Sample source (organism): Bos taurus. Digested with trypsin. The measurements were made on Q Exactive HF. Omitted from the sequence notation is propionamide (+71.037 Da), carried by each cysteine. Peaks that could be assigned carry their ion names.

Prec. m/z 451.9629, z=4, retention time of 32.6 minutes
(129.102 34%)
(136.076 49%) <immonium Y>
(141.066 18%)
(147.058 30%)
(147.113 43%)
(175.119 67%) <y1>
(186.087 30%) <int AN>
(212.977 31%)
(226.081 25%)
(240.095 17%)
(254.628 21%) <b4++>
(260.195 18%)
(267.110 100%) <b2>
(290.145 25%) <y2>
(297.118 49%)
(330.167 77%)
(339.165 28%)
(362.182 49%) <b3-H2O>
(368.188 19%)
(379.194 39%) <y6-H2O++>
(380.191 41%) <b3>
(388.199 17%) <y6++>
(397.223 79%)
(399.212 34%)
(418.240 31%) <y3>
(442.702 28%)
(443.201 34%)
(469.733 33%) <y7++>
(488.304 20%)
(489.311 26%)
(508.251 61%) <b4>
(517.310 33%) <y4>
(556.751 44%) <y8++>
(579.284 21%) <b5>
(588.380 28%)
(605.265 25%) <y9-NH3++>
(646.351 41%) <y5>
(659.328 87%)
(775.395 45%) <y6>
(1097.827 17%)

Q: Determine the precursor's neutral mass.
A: Using (m/z − 1.00728) × 4, the mass is 1803.822 Da.

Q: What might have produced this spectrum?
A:
* HELQANCYEEVKDR (99%)

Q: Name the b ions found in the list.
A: b2, b3, b4 and b5.